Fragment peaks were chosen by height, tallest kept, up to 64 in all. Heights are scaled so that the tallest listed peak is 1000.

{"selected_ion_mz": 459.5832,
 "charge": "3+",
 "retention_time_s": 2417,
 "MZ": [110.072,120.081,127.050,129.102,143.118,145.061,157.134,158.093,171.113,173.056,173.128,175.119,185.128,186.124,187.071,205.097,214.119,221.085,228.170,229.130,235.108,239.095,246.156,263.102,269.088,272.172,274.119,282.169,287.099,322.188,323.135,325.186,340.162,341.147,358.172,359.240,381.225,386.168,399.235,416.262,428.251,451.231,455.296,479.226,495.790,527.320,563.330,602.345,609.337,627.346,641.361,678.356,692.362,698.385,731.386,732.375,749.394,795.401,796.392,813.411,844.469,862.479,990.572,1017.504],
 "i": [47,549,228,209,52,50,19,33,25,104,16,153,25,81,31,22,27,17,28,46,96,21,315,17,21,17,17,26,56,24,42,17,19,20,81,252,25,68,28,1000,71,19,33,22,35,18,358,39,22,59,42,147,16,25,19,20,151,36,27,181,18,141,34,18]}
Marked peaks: 175.119 (y1), 246.156 (y2), 359.240 (y3), 416.262 (y4), 563.330 (y5), 282.169 (y5++), 678.356 (y6), 749.394 (y7), 862.479 (y8), 990.572 (y9), 495.790 (y9++), 158.093 (y1-NH3), 229.130 (y2-NH3), 399.235 (y4-NH3), 731.386 (y7-H2O), 732.375 (y7-NH3), 844.469 (y8-H2O), 143.118 (int. GL-CO), 157.134 (int. IA-CO), 171.113 (int. GL), 185.128 (int. IA), 187.071 (int. AD), 205.097 (int. FG), 235.108 (int. DF-CO), 263.102 (int. DF), 428.251 (int. KIAD), 120.081 (imm F)
First choice: (+42.01)-LAC(+57.02)KIADFGLAR [almost certain, 99%]
Elemental formula: C61H101N17O17S
Error: -0.3 ppm
Explained intensity: 67%
Bonds covered: 9 of 11
Protein: Tyrosine-protein kinase Fgr (FGR, P09769)
Protein positions: 394-405
Taxon: Homo sapiens
Precursor neutral mass: 1375.728 Da
Stretches of unproven order: L1-C3

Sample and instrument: This one is from Homo sapiens. The digesting enzyme was trypsin. Fragmentation method: HCD.